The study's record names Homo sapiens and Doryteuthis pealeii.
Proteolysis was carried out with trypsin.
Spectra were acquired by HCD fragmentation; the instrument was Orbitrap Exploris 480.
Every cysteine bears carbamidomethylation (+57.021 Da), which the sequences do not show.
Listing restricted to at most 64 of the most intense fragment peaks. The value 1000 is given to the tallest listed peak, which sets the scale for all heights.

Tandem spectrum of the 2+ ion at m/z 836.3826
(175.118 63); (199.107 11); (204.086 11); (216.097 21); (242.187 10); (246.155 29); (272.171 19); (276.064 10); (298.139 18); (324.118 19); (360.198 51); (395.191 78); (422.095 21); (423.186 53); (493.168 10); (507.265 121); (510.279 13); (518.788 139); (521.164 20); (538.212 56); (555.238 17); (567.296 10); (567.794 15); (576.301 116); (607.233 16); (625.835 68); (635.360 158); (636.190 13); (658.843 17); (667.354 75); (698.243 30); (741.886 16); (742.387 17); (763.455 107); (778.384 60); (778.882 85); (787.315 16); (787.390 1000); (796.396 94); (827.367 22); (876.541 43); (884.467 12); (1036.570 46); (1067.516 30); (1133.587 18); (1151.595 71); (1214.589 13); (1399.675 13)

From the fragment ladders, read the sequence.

Given a precursor m/z of 836.3826 and a charge of 2+, the neutral mass equals 1670.751 Da.

From a start of water plus a proton (19.018), the y ions read from the C-terminal end:
y1 175.118: +156.100 = R
y2 246.155: +71.037 = A
y3 360.198: +114.043 = N
y4 507.265: +147.067 = F
y5 635.360: +128.095 = K
y6 763.455: +128.095 = K
y7 876.541: +113.086 = L/I
y8 1036.570: +160.029 = C(+57.02)
y9 1151.595: +115.025 = D
Delta mass, final y ion to intact peptide (MH+): 520.16 = a gap, left open

b ions in order from the N-terminus, measured from a proton (1.007):
b(n) 422.095: +421.088 = a gap, left open
b(n) 521.164: +99.069 = V
b(n) 636.190: +115.026 = D

The steps fix <gap 421.088>VDCLKKFNAR, where a mass stands for residues that they leave open. Leu and Ile weigh the same, so both are written L.

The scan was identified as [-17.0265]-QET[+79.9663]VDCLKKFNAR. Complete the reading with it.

421.088 Da is [-17.0265]-QET[+79.9663], whose residues add up to 421.089.
Whole peptide: calculated 1670.749 Da, measured 1670.751.

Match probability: 99%
Labelled peaks:
787.390: p-98^2+
635.360: y5
518.788: y8^2+
507.265: y4
576.301: y9^2+
763.455: y6
667.354: y11-98^2+
1151.595: y9
625.835: y10^2+
175.118: y1
538.212: b5-98
423.186: b4-98
360.198: y3
1036.570: y8
876.541: y7
1067.516: b9-98
698.243: b6-98
246.155: y2
827.367: p-18^2+
422.095: b3
521.164: b4
324.118: b3-98
1133.587: y9-18
567.794: y9-17^2+
636.190: b5
1214.589: b10-98
1399.675: b12-98
510.279: y8-17^2+
242.187: int. LK
567.296: y9-18^2+
493.168: a4
276.064: int. DC